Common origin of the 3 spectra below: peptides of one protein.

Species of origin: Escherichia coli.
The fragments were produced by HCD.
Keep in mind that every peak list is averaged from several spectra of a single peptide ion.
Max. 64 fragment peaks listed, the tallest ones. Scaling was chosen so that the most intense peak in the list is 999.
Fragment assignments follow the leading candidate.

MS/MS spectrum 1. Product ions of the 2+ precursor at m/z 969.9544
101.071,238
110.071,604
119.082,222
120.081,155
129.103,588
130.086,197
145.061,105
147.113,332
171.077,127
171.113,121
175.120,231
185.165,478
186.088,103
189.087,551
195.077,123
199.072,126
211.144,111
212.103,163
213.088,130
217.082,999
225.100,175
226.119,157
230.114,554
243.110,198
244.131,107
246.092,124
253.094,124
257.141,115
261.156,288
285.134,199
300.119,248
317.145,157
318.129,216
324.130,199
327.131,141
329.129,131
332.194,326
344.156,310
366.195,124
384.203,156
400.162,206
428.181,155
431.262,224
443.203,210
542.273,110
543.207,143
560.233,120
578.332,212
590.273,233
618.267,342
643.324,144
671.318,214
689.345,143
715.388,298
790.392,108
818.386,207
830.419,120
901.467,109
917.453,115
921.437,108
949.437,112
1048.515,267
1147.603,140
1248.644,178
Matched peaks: 217.08 b2; 110.07 immonium H; 129.10 y1-H2O; 230.11 TQ internal; 189.09 a2; 147.11 y1; 332.19 y3; 344.16 TQN internal; 715.39 y6; 261.16 y2; 1048.52 y9; 300.12 b3-H2O; 101.07 immonium Q; 431.26 y4; 318.13 b3; 578.33 y5; 400.16 DHF internal; 285.13 HF internal; 324.13 ADH internal; 243.11 QN internal; 130.09 y1-NH3; 1248.64 y11; 225.10 DH-CO internal; 212.10 TQ-H2O internal; 384.20 HFV internal; 428.18 b4-H2O; 120.08 immonium F; 543.21 b5-NH3; 1147.60 y10; 199.07 b2-H2O; 253.09 DH internal; 246.09 NM internal; 171.11 VA internal; 560.23 b5; 830.42 y7; 257.14 HF-CO internal; 901.47 y8; 244.13 y2-NH3; 186.09 AN internal
Likeliest peptide: SETQNMTVFADHFVANK
How sure: very strong

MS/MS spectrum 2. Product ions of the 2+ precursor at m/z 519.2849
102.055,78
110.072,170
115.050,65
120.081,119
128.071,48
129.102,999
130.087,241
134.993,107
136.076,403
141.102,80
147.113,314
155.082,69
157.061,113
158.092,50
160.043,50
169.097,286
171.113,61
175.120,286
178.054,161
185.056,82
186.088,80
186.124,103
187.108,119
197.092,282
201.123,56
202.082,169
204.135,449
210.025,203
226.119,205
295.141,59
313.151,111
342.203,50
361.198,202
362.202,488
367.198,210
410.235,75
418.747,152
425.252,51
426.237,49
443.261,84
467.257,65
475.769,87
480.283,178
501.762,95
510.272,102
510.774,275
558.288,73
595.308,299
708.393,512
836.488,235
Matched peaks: 129.10 y1-H2O; 708.39 y6; 204.14 y2; 136.08 immonium Y; 147.11 y1; 595.31 y5; 510.77 prec-NH3++; 130.09 y1-NH3; 836.49 y7; 367.20 y3; 480.28 y4; 202.08 b2; 418.75 y7++; 187.11 y2-NH3; 313.15 b3-NH3; 186.12 y2-H2O; 475.77 y8++; 443.26 b4; 185.06 b2-NH3; 410.24 y7-NH3++; 558.29 b5; 467.26 y8-NH3++; 425.25 b4-H2O; 342.20 LDL internal; 426.24 b4-NH3
Likeliest peptide: SNKLDLYGK
How sure: very strong

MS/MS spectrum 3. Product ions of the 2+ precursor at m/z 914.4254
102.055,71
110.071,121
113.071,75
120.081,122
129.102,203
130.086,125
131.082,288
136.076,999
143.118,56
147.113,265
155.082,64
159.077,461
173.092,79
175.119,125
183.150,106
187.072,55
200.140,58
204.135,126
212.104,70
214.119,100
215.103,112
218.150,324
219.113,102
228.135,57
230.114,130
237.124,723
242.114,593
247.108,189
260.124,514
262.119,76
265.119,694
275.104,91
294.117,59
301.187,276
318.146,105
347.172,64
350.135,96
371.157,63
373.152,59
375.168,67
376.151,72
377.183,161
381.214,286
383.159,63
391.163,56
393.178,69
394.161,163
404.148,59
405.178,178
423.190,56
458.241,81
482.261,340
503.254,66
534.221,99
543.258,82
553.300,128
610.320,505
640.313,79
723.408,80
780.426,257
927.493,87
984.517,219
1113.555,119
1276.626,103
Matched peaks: 136.08 immonium Y; 237.12 TY-CO internal; 265.12 TY internal; 242.11 b3-H2O; 260.12 b3; 610.32 y6; 159.08 b2; 482.26 y4; 218.15 y2; 131.08 a2; 381.21 y3; 147.11 y1; 780.43 y8; 984.52 y10; 129.10 y1-H2O; 247.11 TY-H2O internal; 405.18 b4-H2O; 394.16 TYE internal; 230.11 GAT internal; 553.30 y5; 130.09 y1-NH3; 120.08 immonium F; 1113.56 y11; 1276.63 y12; 534.22 b5-H2O; 350.14 YEG internal; 927.49 y9; 723.41 y7; 173.09 AT internal; 262.12 GFG internal; 376.15 TYE-H2O internal; 102.06 immonium E; 212.10 GAT-H2O internal; 393.18 GATY internal; 155.08 AT-H2O internal; 200.14 y2-H2O; 228.14 GIG internal; 391.16 EGFG internal; 423.19 b4; 187.07 EG internal
Likeliest peptide: SATYEYEGFGIGATYAK
How sure: very strong

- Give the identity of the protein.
  Putative outer membrane porin protein NmpC (nmpC, P21420).

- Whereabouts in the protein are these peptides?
  SNKLDLYGK (31-39), SATYEYEGFGIGATYAK (198-214), SETQNMTVFADHFVANK (259-275).

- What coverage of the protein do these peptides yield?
  They cover 43 of 365 residues (12%).